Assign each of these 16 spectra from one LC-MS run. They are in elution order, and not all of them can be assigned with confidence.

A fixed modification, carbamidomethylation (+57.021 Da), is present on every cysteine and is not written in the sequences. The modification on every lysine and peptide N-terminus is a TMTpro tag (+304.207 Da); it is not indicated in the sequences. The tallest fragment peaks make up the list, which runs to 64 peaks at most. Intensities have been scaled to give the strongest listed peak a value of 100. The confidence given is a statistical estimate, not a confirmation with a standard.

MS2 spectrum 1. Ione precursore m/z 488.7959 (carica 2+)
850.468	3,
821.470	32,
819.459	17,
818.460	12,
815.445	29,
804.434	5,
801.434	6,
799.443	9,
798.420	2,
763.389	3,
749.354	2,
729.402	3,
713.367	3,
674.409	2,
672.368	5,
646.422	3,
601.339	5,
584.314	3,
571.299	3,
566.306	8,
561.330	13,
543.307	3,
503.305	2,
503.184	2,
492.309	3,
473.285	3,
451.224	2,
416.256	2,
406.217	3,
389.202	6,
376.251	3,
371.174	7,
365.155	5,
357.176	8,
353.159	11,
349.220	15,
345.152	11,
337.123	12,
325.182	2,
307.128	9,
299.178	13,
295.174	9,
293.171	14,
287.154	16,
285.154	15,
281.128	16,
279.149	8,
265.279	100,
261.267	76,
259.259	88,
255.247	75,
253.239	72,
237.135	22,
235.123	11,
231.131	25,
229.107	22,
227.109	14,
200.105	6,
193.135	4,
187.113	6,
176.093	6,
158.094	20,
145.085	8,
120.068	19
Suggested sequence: AQGGLAR
Chance of being right: 30%
Competing matches: other, 70%
Fragment assignments: y1-NH3+ = 158.09 | b1+ = 376.25 | y4+ = 416.26 | y5+ = 473.29 | b3+ = 561.33 | y6-NH3+ = 584.31 | y6+ = 601.34

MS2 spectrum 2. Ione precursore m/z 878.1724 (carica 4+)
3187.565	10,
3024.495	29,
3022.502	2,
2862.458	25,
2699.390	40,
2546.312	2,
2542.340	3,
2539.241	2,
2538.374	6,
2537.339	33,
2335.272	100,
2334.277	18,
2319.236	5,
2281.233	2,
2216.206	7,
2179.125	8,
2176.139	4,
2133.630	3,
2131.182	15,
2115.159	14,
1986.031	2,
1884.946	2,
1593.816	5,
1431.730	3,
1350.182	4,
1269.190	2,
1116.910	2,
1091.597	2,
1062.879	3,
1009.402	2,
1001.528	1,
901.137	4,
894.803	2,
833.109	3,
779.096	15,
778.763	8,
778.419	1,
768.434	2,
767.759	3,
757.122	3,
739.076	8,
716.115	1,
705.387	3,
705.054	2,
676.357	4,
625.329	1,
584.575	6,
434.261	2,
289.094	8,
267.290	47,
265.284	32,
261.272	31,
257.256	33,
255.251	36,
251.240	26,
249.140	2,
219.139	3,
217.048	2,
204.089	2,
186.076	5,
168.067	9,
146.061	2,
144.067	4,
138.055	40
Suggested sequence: no confident match

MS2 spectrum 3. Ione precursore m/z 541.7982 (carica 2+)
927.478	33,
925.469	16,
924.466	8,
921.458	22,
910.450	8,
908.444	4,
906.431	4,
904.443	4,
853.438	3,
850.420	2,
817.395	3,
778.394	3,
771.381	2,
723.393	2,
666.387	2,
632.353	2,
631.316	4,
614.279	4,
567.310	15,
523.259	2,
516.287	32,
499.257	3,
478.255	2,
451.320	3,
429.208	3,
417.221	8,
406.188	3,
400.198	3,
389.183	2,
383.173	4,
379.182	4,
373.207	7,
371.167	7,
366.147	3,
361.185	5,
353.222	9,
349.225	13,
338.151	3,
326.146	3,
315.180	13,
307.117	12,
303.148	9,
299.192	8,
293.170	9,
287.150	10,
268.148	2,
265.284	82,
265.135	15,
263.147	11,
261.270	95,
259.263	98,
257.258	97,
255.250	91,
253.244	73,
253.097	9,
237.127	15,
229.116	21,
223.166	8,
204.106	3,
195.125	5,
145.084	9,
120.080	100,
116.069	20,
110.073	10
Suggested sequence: FDVGGQR
Chance of being right: 60%
Competing matches: other, 40%
Fragment assignments: immonium F = 120.08 | y4-NH3+ = 400.20 | y4+ = 417.22 | y5-NH3+ = 499.26 | y5+ = 516.29 | b2+ = 567.31 | y6-NH3+ = 614.28 | y6+ = 631.32 | b3+ = 666.39 | b4+ = 723.39

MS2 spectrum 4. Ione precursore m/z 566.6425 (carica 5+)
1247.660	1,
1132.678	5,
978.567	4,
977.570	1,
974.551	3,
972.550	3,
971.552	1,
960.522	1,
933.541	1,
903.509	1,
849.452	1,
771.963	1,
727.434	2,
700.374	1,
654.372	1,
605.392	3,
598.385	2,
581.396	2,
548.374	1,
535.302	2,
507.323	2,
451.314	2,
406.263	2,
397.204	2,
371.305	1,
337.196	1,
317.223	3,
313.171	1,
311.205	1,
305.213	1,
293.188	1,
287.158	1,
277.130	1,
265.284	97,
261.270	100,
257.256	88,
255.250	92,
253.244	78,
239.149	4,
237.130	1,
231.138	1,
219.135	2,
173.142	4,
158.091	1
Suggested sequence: unidentified

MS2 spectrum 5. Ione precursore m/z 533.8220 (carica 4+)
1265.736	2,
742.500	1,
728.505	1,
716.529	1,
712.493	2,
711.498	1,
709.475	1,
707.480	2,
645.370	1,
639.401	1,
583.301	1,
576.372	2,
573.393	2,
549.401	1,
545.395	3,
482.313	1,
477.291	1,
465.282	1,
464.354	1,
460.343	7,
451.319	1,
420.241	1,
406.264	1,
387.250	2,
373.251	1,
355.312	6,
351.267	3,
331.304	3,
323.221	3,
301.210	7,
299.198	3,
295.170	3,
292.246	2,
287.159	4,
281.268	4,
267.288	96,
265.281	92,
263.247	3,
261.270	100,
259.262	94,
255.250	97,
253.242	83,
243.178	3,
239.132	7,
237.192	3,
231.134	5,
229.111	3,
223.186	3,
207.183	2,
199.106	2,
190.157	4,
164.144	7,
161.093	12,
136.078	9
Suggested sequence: no confident match

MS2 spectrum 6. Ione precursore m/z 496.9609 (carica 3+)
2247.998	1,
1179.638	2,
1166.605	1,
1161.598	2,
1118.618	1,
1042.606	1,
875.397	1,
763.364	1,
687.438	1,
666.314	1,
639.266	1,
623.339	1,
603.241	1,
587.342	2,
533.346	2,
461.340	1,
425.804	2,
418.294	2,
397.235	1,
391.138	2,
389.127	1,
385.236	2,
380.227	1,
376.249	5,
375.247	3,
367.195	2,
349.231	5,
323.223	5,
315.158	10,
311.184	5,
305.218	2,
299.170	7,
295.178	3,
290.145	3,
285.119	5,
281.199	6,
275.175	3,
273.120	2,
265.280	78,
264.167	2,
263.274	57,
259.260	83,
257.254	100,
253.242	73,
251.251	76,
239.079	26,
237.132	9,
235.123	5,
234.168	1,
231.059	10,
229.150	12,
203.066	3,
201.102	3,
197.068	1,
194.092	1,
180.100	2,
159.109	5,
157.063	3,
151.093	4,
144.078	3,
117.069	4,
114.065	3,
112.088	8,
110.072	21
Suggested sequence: unidentified

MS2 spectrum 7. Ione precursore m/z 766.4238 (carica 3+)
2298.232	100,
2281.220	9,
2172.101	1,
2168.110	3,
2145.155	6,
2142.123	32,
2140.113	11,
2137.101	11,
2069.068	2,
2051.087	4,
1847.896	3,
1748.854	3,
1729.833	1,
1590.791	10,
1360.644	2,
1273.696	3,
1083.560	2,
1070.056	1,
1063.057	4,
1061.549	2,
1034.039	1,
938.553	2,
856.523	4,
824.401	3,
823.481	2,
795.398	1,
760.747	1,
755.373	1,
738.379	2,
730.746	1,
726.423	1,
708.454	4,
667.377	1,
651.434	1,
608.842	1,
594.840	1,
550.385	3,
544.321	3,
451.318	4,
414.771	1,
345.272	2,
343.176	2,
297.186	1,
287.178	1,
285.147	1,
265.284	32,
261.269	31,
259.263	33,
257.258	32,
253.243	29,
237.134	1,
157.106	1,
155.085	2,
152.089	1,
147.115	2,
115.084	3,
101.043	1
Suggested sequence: unknown
Seems to contain ions of: RGPQLVCTGSDDGTVK [z=3] - y1+ = 451.32 | y2+ = 550.39 | y3+ = 651.43 | y4+ = 708.45 | y5+ = 823.48 | b9+ = 1273.70 | b12+ = 1590.79 | b14+ = 1748.85

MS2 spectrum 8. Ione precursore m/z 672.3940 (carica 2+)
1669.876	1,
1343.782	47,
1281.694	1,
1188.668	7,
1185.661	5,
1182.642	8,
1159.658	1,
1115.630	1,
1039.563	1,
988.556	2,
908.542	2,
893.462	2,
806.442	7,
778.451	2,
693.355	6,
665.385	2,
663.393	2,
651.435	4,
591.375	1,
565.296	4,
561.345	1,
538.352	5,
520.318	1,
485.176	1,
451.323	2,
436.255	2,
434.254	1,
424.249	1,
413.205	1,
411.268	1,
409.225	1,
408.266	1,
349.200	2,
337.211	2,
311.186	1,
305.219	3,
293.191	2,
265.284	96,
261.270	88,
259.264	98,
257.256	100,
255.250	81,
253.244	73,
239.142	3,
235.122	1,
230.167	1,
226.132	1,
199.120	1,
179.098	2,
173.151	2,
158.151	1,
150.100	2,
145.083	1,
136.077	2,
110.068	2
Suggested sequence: MEAGLSK
Chance of being right: 20%
Competing matches: MEALGSK, 15%; other, 65%
Fragment assignments, taking the likeliest candidate: a1+ = 408.27 | b1+ = 436.26 | y1+ = 451.32 | y2+ = 538.35 | b2+ = 565.30 | y3+ = 651.44 | prec-H2O++ = 663.39 | b4+ = 693.36 | b5+ = 806.44 | b6+ = 893.46 | y6+ = 908.54 | prec+ = 1343.78

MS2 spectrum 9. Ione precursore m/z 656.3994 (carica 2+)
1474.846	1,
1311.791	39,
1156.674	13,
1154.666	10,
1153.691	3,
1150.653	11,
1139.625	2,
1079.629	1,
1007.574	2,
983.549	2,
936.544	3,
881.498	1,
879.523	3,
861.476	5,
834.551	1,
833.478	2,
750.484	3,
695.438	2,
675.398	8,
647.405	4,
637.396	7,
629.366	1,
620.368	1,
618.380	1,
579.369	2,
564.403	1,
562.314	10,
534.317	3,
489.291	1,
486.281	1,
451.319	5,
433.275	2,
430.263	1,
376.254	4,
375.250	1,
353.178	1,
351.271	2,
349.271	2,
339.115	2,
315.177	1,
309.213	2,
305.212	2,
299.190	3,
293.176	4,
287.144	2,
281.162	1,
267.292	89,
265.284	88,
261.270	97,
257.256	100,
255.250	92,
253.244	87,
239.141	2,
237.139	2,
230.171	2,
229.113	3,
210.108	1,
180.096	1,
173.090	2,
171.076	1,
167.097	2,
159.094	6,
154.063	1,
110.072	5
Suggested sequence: AGELADK
Chance of being right: 45%
Competing matches: other, 55%
Fragment assignments: b1+ = 376.25 | b2+ = 433.28 | y1+ = 451.32 | a3+ = 534.32 | b3+ = 562.31 | y3-NH3+ = 620.37 | y3+ = 637.40 | a4+ = 647.41 | b4+ = 675.40 | y4+ = 750.48 | a6+ = 833.48 | b6+ = 861.48 | y5+ = 879.52 | y6+ = 936.54 | prec+ = 1311.79

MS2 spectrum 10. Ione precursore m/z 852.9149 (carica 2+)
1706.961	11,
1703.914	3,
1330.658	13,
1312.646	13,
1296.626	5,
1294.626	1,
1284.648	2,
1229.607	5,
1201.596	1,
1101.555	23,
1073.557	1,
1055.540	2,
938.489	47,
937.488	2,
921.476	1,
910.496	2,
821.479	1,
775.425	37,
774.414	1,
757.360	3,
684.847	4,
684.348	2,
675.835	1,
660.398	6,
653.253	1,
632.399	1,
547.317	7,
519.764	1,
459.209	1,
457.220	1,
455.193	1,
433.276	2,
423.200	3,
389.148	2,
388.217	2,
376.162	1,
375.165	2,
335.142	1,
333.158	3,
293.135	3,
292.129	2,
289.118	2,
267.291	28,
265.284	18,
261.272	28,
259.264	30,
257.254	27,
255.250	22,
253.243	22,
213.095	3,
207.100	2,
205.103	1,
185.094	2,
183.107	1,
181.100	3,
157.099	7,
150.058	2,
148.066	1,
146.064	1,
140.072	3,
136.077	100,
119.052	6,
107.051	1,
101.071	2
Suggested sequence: unidentified

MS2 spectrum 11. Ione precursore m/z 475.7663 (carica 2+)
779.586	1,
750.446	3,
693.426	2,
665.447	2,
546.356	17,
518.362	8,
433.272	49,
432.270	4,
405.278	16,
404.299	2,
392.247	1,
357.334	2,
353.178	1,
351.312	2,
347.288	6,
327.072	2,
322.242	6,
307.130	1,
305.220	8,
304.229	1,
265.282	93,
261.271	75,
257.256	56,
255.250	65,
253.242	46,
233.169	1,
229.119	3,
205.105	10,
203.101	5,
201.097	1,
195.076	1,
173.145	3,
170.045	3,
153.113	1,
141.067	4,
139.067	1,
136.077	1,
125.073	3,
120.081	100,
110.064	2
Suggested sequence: no peptide assigned

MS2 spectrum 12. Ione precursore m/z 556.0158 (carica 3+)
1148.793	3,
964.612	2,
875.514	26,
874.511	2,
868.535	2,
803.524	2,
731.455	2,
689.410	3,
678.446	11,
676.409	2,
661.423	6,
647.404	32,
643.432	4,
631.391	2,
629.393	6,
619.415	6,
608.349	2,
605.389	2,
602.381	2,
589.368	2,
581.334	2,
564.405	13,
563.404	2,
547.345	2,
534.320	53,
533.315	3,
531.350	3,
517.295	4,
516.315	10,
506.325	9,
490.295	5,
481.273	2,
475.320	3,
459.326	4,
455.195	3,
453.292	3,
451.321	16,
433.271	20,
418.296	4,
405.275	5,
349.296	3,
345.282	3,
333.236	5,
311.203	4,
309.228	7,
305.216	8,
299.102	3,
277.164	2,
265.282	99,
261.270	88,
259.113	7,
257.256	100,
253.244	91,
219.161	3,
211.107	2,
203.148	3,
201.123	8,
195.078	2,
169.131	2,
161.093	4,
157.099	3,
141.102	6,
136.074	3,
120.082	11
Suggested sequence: QTIIDINLK
Chance of being right: 98%
Theoretical neutral mass: 1665.0322 Da
Share of listed intensity explained: 30%
Fragment assignments: cleaved tag = 305.22 | a1+ = 405.28 | b1+ = 433.27 | y1+ = 451.32 | a2+ = 506.33 | b2-H2O+ = 516.32 | b2-NH3+ = 517.30 | b2+ = 534.32 | y2+ = 564.41 | a3+ = 619.42 | b3-H2O+ = 629.39 | b3+ = 647.40 | y3-NH3+ = 661.42 | y3+ = 678.45 | b5+ = 875.51

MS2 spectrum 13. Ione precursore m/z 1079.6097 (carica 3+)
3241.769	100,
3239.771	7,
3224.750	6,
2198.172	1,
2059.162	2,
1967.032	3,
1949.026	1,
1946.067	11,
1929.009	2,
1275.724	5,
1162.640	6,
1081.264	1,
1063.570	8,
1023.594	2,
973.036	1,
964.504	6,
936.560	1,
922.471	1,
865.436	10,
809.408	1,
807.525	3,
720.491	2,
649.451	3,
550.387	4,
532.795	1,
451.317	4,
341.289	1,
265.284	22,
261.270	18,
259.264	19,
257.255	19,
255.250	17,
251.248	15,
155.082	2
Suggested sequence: unknown

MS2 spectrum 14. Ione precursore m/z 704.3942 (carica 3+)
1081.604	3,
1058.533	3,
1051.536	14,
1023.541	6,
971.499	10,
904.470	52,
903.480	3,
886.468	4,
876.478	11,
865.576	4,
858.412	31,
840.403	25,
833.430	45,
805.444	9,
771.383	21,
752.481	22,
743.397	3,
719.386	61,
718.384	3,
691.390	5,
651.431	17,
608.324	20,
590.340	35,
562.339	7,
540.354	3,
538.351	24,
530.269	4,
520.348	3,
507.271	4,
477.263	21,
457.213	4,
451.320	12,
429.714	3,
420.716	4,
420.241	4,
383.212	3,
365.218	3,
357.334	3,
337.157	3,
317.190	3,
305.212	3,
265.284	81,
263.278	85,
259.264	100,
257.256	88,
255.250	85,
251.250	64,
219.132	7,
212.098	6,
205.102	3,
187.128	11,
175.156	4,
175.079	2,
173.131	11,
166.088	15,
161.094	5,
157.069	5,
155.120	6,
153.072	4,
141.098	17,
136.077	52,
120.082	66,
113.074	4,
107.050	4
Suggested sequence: no reliable match

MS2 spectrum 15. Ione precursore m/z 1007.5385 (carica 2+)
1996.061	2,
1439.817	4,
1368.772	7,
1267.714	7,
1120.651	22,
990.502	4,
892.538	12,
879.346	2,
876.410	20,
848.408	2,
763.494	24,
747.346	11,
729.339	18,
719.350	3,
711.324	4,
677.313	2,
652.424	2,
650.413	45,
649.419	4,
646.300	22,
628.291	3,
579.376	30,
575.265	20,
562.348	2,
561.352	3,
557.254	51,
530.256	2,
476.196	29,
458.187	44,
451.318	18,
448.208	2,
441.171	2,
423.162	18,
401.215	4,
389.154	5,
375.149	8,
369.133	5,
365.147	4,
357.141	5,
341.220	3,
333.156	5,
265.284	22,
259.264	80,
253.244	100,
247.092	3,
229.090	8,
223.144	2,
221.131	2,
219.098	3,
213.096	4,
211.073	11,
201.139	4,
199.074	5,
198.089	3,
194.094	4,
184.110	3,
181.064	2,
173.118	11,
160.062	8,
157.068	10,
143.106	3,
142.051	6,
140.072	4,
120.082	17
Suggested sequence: unknown

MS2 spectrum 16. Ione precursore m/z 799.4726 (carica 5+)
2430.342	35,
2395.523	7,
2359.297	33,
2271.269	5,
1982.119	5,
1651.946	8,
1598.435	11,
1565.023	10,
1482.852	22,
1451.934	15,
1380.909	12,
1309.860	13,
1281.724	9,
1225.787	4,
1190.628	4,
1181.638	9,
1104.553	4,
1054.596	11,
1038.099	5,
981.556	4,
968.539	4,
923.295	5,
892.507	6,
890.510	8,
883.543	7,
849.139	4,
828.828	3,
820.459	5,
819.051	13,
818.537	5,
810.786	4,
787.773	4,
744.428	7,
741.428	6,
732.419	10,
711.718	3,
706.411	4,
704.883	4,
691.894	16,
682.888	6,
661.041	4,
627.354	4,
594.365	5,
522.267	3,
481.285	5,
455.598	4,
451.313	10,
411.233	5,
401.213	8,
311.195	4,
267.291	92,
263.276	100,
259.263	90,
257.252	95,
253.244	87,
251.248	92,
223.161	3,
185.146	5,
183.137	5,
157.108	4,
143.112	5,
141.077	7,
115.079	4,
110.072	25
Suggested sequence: unknown

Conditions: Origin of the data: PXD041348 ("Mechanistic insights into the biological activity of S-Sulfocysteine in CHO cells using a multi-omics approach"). Sample species: Cricetulus griseus. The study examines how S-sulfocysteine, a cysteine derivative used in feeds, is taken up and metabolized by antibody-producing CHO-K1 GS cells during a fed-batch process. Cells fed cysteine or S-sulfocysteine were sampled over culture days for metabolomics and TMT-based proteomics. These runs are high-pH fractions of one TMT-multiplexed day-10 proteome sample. Sample details: run type: fraction series; strain: CHO-K1 GS; material: cells; extract: tryptic peptides, high pH reversed-phase fraction; fraction: fraction 3. Peptides were produced with trypsin as the protease. The mass spectrometer was timsTOF Pro.